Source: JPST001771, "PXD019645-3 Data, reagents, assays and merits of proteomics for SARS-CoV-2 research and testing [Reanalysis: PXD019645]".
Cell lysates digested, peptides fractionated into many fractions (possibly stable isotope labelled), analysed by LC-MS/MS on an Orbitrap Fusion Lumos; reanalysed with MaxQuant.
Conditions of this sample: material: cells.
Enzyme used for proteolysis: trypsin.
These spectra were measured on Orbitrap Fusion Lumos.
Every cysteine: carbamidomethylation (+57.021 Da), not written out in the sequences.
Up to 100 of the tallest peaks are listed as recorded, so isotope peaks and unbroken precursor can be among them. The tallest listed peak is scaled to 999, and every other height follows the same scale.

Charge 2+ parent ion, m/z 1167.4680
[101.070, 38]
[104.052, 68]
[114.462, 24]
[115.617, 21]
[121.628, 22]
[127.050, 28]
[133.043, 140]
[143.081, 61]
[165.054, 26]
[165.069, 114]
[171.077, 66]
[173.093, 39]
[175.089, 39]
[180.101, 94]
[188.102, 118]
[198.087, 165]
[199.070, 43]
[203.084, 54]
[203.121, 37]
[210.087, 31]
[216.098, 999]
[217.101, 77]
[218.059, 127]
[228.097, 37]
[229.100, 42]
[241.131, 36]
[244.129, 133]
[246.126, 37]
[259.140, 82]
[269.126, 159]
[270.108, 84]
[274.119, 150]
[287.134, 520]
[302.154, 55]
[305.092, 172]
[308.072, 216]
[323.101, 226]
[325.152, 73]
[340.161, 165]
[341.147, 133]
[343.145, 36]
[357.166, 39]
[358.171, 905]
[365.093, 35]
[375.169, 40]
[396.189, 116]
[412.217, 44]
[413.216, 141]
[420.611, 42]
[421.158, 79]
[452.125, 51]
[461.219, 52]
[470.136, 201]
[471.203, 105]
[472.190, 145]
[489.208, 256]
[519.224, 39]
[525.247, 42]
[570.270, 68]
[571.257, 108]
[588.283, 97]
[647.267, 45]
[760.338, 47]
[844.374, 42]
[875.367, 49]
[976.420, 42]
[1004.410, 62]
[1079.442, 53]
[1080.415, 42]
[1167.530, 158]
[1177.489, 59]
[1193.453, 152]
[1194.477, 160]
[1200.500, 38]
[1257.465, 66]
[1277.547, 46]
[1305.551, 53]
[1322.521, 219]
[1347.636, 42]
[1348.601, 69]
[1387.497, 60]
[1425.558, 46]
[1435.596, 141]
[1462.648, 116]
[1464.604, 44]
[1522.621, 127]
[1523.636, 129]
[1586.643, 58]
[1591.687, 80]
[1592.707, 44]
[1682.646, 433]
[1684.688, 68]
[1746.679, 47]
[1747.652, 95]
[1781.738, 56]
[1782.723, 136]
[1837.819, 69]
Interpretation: NTAAMVCSLENRDECLM[+15.9949]CGS (almost certain)
Monoisotopic mass: 2332.9215 Da
Error: -0.0 ppm
Explained intensity: 71%
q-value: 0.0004
Fragment ions: immonium M (104.052) | immonium C(cam) (133.043) | internal AA (143.081) | internal TA (173.093) | internal AM-CO (175.089) | a2 (188.102) | b2-H2O (198.087) | b2-NH3 (199.070) | internal AM (203.084) | b2 (216.098) | b2 iso1 (217.101) | internal CG (218.059) | internal TAA (244.129) | internal CL-CO (246.126) | a3 (259.140) | b3-H2O (269.126) | b3-NH3 (270.108) | internal CL (274.119) | b3 (287.134) | internal AMV (302.154) | y3-H2O (305.092) | internal M[+15.9949]C (308.072) | y3 (323.101) | b4-H2O (340.161) | b4-NH3 (341.147) | b4 (358.171) | internal M[+15.9949]CG (365.093) | internal TAAM (375.169) | internal CLM[+15.9949] (421.158) | y4-H2O (452.125) | a5 (461.219) | y4 (470.136) | b5-H2O (471.203) | b5-NH3 (472.190) | b5 (489.208) | y5-CH4SO (519.224) | b6-H2O (570.270) | b6-NH3 (571.257) | b6 (588.283) | y10 (1257.465) | b12 (1347.636) | y12-CH4SO (1435.596) | b13 (1462.648) | y13-CH4SO (1522.621) | y13-CH4SO iso1 (1523.636) | y13 (1586.643) | b14 (1591.687) | y14-CH4SO (1682.646) | y14 (1746.679)